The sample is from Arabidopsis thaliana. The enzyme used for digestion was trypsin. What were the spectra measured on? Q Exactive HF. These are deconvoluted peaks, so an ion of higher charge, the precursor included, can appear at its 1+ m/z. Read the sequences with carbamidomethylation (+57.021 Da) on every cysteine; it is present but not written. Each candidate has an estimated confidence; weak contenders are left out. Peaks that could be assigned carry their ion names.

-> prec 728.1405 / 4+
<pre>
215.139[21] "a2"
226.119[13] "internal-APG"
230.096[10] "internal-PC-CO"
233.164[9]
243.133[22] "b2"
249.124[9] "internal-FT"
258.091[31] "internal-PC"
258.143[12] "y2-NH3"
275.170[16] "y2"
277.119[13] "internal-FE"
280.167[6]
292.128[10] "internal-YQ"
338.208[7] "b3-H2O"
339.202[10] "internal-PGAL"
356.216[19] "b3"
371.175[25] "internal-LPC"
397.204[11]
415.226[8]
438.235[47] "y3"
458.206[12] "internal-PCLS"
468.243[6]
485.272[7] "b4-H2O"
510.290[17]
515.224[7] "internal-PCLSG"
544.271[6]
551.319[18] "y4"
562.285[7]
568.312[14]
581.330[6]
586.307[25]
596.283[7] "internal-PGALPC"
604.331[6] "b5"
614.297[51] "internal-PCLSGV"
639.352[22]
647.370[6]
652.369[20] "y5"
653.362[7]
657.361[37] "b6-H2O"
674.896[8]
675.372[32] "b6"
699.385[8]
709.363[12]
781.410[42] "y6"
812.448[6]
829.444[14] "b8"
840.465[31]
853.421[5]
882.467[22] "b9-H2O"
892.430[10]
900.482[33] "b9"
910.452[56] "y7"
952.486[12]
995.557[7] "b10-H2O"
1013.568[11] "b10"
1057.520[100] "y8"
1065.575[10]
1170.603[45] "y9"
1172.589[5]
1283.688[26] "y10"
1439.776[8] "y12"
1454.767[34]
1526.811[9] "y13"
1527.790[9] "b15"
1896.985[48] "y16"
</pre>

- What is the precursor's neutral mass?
  2908.533 Da; that is (m/z − 1.00728) times 4.

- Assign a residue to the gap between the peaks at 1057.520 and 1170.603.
  The gap comes to 113.083. The residue that fits is leucine or isoleucine (L/I), residue mass 113.084.

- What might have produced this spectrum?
    ELLFTAPGALPCLSGVILFEETLYQK (99%)

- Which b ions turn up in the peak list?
  b2, b3, b5, b6, b8, b9, b10 and b15.

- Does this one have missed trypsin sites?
  No missed cleavages.

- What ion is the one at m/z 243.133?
  Assignment for m/z 243.133: b2, i.e. the first 2 residues (EL), charge 1+.